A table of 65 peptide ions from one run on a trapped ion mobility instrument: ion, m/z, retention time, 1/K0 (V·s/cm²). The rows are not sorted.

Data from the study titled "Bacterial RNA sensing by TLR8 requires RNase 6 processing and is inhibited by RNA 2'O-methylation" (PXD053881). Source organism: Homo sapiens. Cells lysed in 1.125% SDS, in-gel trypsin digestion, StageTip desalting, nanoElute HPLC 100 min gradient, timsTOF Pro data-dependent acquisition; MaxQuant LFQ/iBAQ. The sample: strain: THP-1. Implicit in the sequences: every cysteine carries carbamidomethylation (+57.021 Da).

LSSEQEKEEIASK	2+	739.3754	9.9	1.031
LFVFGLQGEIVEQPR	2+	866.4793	82.6	1.107
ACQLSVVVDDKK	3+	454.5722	22.8	0.757
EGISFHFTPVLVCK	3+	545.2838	72.6	0.809
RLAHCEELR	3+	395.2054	6.4	0.758
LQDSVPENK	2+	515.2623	9.7	0.821
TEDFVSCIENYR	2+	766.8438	67.9	1.037
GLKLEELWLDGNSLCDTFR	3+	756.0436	85.7	0.901
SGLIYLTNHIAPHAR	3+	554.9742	44.0	0.845
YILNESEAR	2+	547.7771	23.4	0.868
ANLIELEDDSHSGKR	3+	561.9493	24.7	0.850
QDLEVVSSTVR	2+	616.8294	35.8	0.911
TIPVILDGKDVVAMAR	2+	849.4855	71.3	1.189
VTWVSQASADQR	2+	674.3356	28.4	0.947
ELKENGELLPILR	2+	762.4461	64.5	1.005
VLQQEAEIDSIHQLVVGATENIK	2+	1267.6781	95.3	1.535
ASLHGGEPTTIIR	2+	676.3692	23.7	0.959
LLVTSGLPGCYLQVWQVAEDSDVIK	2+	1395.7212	91.3	1.380
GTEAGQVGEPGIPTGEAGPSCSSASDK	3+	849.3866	38.4	0.886
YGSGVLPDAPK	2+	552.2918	32.5	0.884
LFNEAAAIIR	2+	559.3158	60.8	0.862
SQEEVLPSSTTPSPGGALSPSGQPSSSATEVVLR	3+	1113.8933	69.4	1.043
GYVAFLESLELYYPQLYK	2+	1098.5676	93.5	1.224
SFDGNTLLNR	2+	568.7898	40.8	0.879
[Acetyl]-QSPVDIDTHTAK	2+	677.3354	22.7	0.959
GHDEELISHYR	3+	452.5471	16.1	0.758
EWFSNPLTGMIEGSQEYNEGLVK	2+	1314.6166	88.9	1.325
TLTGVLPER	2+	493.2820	35.9	0.835
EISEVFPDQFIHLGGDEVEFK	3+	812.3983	85.0	0.931
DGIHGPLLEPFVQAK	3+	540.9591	69.4	0.805
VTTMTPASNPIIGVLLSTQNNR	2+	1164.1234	88.3	1.285
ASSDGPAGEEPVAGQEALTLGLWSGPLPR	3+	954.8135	86.6	0.964
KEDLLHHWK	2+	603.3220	92.0	0.899
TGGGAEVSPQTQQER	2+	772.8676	8.4	0.968
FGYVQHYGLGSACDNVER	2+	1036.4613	44.7	1.178
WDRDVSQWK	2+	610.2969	28.0	0.904
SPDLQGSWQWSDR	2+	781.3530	58.4	1.017
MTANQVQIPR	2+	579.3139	31.4	0.880
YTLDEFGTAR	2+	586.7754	45.7	0.890
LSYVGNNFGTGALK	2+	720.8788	54.3	0.988
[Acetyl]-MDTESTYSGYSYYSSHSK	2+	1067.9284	51.1	1.241
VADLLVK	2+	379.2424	28.9	0.716
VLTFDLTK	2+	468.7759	55.7	0.802
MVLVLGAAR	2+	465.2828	49.1	0.826
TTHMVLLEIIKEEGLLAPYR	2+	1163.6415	86.2	1.369
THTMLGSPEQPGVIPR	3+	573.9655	40.4	0.838
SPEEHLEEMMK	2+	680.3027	39.3	0.963
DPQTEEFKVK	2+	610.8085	18.1	0.929
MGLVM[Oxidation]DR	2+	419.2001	16.0	0.768
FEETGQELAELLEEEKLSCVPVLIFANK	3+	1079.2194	91.8	1.082
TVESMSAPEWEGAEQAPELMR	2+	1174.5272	71.5	1.210
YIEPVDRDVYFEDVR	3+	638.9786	59.0	0.855
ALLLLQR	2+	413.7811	51.3	0.783
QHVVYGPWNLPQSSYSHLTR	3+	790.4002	59.8	0.931
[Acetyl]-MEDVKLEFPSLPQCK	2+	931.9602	82.7	1.154
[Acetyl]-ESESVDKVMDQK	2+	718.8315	26.8	0.988
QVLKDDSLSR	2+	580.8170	12.5	0.894
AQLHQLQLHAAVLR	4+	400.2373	37.4	0.763
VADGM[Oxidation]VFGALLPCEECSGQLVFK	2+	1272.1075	85.0	1.307
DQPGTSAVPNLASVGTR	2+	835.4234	52.9	1.036
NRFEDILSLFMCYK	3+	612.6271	92.0	0.866
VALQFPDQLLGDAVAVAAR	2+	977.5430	90.2	1.156
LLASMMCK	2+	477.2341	32.9	0.804
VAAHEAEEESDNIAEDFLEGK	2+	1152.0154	70.4	1.240
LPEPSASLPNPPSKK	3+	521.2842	34.3	0.798